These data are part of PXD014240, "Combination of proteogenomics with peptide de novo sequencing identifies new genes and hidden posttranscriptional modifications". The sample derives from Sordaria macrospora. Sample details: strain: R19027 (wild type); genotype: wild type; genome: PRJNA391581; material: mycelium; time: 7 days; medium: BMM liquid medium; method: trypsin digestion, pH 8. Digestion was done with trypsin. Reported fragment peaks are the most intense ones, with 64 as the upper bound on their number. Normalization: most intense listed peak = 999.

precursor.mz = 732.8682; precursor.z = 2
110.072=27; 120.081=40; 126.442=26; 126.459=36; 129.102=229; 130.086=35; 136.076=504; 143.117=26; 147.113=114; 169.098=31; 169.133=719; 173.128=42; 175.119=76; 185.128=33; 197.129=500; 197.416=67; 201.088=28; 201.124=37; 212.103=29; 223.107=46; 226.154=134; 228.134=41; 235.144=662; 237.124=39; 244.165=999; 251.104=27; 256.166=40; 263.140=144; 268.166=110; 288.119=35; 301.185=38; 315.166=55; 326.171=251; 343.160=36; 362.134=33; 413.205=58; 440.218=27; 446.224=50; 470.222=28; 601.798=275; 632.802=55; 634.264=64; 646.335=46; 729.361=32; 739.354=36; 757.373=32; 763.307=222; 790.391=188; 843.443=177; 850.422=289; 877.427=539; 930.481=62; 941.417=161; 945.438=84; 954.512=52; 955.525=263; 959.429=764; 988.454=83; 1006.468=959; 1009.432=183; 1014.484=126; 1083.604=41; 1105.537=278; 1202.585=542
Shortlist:
1. YVPVESGSSLSDPK (very high, 99%)
Mods: none
Chemical formula: C64H101N15O24
Calculated monoisotopic mass: 1463.7144 Da
Mass error: +5.1 ppm
Cleavages seen: 9 of 13
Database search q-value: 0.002
Species: Sordaria macrospora
Specificity: one end was not made by the enzyme
Residues the ladder does not order: Y1-V2, G7-S8, S9-L10, S11-D12
Matched peaks:
m/z 147.113: y1
m/z 244.165: y2
m/z 446.224: y4
m/z 646.335: y6
m/z 790.391: y8
m/z 877.427: y9
m/z 1006.468: y10
m/z 1105.537: y11
m/z 1202.585: y12
m/z 601.798: y12++
m/z 263.140: b2
m/z 129.102: y1-H2O
m/z 130.086: y1-NH3
m/z 226.154: y2-H2O
m/z 988.454: y10-H2O
m/z 235.144: a2
m/z 169.133: int(VP-CO)
m/z 173.128: int(SL-CO)
m/z 197.129: int(VP)
m/z 201.124: int(SL)
m/z 326.171: int(PVE)
m/z 413.205: int(PVES)
m/z 470.222: int(PVESG)
m/z 136.076: imm Y